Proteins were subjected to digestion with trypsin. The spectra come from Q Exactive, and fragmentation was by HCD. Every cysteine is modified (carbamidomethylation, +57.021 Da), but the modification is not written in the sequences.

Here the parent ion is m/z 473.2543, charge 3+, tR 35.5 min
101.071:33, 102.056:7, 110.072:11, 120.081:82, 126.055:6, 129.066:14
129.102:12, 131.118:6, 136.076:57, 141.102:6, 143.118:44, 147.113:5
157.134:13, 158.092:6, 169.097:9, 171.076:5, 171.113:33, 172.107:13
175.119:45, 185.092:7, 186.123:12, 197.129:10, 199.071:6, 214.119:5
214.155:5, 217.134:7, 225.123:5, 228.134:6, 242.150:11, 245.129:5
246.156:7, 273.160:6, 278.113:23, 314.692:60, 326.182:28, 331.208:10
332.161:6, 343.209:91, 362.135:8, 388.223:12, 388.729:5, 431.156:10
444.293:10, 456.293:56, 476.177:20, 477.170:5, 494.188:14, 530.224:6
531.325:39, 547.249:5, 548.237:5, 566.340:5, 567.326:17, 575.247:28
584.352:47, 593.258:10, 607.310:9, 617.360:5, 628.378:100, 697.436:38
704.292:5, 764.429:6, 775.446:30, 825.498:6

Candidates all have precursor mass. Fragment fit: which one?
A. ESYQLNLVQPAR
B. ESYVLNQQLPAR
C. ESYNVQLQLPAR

Answer C: ESYNVQLQLPAR.

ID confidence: secure, 99%
What each peak is:
- imm(Q), 101.071
- a1, 102.056
- imm(Y), 136.076
- internal-PA-CO, 141.102
- y1-NH3, 158.092
- internal-PA, 169.097
- y3++, 172.107
- y1, 175.119
- internal-NV-CO, 186.123
- b2-H2O, 199.071
- internal-NV, 214.119
- internal-QL-CO, 214.155
- internal-VQ, 228.134
- internal-QL, 242.150
- y2, 246.156
- internal-YN, 278.113
- y3-NH3, 326.182
- y3, 343.209
- b3-H2O, 362.135
- y4, 456.293
- b4-H2O, 476.177
- b4, 494.188
- y5-NH3, 567.326
- b5-H2O, 575.247
- y5, 584.352
- b5, 593.258
- y6, 697.436
- b6-NH3, 704.292
- y7, 825.498